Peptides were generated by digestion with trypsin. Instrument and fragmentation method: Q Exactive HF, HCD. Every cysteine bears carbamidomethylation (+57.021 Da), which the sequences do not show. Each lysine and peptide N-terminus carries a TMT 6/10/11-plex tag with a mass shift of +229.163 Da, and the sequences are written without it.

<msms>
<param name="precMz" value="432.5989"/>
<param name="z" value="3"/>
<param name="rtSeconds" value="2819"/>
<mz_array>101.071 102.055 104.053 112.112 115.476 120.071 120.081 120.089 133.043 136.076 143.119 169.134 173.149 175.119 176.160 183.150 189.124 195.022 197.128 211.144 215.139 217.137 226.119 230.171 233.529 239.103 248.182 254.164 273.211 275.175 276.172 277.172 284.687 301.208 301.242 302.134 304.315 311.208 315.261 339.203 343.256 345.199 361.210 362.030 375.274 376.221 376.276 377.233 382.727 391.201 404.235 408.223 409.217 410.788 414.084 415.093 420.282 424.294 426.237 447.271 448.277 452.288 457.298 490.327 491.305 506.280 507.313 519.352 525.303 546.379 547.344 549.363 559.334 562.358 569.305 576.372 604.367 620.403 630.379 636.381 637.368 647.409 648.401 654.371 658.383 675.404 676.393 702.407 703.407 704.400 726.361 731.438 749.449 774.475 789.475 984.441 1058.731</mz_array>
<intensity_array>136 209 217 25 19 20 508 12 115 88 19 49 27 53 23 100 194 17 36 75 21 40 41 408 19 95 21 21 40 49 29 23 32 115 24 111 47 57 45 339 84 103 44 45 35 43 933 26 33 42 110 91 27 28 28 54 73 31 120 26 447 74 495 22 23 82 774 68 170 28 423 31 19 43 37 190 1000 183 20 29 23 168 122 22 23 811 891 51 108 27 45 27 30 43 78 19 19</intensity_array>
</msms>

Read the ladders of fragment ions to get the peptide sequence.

Precursor neutral mass is 1294.775 Da (m/z 432.5989, charge state 3+).

Reading from the C-terminal end, the y series starts at water plus a proton (19.018):
y1 376.276: +357.258 = K(+229.16)
y2 507.313: +131.037 = M
y3 620.403: +113.090 = L/I
y4 749.449: +129.046 = E
Beyond the last y ion, up to the whole peptide (MH+): 546.33 = a gap of unknown composition

b ions: N-terminus first, starting mass one proton (1.007):
b1 301.208: +300.201 = A with the terminal +229.16
b2 448.277: +147.069 = F
b3 547.344: +99.067 = V
b4 676.393: +129.049 = E
b5 789.475: +113.082 = L/I
Last b ion to MH+ minus water: 488.30 = maybe K(+229.16) + M; order not shown

Matched peptide: AFVELMK. Calculated mass: 1294.772 Da. The steps do not tell L from I, so the letters chosen there are not shown by the ladders.

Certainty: high
Peak labels: y1 = 376.276, b4 = 676.393, y2 = 507.313, immonium F = 120.081, b2 = 448.277, b3 = 547.344, tag ion = 230.171, immonium M = 104.053, immonium E = 102.055, y3 = 620.403, precursor++ = 648.401, b1 = 301.208, b5 = 789.475, a2 = 420.282, a3 = 519.352, a1 = 273.211, y4 = 749.449, y4-H2O = 731.438, b4-H2O = 658.383, y2++ = 254.164